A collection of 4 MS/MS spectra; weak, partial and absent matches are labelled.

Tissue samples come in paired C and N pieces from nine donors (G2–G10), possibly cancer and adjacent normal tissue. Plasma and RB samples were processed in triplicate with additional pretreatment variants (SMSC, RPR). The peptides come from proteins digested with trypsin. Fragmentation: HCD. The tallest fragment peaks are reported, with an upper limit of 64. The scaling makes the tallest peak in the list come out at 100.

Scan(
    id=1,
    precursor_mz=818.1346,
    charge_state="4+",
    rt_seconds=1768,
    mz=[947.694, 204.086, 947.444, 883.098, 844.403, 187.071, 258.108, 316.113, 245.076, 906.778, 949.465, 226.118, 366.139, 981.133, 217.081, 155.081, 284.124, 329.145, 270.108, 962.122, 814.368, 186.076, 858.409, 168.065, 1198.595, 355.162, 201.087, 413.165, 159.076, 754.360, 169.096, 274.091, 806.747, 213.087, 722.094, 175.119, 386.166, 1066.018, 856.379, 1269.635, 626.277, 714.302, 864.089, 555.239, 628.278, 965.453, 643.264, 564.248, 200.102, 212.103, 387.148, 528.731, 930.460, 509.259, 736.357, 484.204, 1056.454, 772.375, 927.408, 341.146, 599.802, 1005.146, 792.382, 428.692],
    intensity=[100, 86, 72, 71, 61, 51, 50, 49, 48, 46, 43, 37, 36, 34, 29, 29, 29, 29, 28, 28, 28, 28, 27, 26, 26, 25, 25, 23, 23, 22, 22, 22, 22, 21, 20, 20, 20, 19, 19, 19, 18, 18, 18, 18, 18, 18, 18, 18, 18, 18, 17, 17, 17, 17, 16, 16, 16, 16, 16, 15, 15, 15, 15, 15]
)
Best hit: DAAAGPDVGAAGDAPAPAPNKDGDAGVGSGHWELR (prob. 0.90)
Fragment assignments: 175.119 is y1, 792.382 is y15^2, 1066.018 is y21^2, 858.409 is y27^3, 962.122 is y30^3, 981.133 is y31^3, 187.071 is b2, 258.108 is b3, 329.145 is b4, 386.166 is b5, 965.453 is b22^2, 159.076 is a2

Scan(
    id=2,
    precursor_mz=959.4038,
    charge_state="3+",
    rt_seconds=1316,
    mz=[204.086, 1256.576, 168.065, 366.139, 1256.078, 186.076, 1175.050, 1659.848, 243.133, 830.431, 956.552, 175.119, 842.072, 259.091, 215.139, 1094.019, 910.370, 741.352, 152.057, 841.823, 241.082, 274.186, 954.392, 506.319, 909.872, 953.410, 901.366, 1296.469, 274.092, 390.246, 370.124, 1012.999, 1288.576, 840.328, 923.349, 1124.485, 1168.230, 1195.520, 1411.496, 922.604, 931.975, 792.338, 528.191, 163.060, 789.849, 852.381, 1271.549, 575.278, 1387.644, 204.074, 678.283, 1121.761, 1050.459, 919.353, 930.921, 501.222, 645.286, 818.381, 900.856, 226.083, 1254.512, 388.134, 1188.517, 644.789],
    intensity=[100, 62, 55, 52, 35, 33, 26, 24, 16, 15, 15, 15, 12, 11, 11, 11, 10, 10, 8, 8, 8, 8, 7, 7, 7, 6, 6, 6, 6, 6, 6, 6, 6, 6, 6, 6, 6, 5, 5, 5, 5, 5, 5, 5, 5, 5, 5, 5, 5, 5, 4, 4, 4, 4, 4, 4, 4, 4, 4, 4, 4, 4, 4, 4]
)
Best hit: IEEEEEEENGDSVVQNNNTSQMSHK (prob. 0.60)
Fragment assignments: 818.381 is y7, 1288.576 is y11, 644.789 is y11^2, 1387.644 is y12, 1188.517 is y21^2, 243.133 is b2, 501.222 is b4, 1271.549 is y11-NH3, 1050.459 is y19-H2O^2, 215.139 is a2, 953.410 is parent-H2O^3, 645.286 is y11^2 isotope

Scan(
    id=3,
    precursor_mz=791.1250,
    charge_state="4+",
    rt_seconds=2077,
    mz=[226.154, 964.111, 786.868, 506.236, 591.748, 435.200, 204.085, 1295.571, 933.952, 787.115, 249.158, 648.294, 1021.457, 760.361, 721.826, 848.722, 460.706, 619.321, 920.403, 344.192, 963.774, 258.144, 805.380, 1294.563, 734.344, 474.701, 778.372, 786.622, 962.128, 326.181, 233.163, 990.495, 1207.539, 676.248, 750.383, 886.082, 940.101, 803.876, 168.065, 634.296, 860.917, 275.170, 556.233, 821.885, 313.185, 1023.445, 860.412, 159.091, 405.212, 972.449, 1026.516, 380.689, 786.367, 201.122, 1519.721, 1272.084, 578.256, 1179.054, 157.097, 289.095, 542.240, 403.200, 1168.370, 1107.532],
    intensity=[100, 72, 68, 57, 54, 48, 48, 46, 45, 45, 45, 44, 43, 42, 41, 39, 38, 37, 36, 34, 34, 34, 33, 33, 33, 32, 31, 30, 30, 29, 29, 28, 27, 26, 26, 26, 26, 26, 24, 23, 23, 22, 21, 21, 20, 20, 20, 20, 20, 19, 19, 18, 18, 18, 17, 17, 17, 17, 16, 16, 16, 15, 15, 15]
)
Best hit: GSKAYGSHC[Carbamidomethyl]YALFLSPKSWTDADLAC[Carbamidomethyl]QK (prob. 0.99)
Fragment assignments: 275.170 is y2, 435.200 is y3, 506.236 is y4, 619.321 is y5, 734.344 is y6, 805.380 is y7, 403.200 is y7^2, 920.403 is y8, 460.706 is y8^2, 1021.457 is y9, 1207.539 is y10, 1294.563 is y11, 1519.721 is y13, 760.361 is y13^2, 803.876 is y14^2, 860.412 is y15^2, 933.952 is y16^2, 990.495 is y17^2, 1107.532 is y19^2, 940.101 is y24^3, 963.774 is y25^3, 344.192 is b4, 474.701 is b9^2, 556.233 is b10^2, 591.748 is b11^2, 1295.571 is b12, 648.294 is b12^2, 721.826 is b13^2, 778.372 is b14^2, 821.885 is b15^2, 1179.054 is b21^2, 786.367 is b21^3, 1272.084 is b23^2, 886.082 is b24^3, 258.144 is y2-NH3, 326.181 is b4-H2O, 786.622 is parent-H2O^4, 786.868 is parent-NH3^4, 201.122 is internal LS, 226.154 is internal PK, 289.095 is internal C[Carbamidomethyl]Q, 313.185 is internal SPK, 159.091 is W immonium, 787.115 is parent-NH3^4 isotope, 860.917 is y15^2 isotope, 964.111 is y25^3 isotope

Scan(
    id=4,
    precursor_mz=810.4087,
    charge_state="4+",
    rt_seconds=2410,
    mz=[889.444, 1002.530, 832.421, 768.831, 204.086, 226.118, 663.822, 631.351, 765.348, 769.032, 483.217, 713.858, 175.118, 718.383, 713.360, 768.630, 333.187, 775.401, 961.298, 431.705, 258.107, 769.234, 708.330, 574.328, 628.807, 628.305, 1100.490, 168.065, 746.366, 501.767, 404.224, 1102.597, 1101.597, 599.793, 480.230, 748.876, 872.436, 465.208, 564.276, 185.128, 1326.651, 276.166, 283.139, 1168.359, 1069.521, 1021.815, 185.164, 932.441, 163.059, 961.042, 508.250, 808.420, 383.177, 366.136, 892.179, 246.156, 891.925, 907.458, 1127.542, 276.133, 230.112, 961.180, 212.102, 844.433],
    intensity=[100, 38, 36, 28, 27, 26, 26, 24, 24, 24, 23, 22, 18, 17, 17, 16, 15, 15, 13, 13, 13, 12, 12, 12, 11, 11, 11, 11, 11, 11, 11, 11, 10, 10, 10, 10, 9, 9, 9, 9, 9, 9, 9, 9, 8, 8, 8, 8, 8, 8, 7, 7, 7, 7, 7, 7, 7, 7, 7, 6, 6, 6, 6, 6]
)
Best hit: QEPQPQGPPPAAGAVASYDYLVIGGGSGGLASAR (prob. 0.99)
Fragment assignments: 175.118 is y1, 246.156 is y2, 333.187 is y3, 404.224 is y4, 574.328 is y6, 631.351 is y7, 718.383 is y8, 775.401 is y9, 832.421 is y10, 889.444 is y11, 1002.530 is y12, 501.767 is y12^2, 1101.597 is y13, 907.458 is y19^2, 258.107 is b2, 483.217 is b4, 708.330 is b6, 765.348 is b7, 1127.542 is b11, 1326.651 is b14, 465.208 is b4-H2O, 230.112 is a2, 185.128 is internal LA, 226.118 is internal PQ, 283.139 is internal PQG, 508.250 is internal PQPQG, 1102.597 is y13 isotope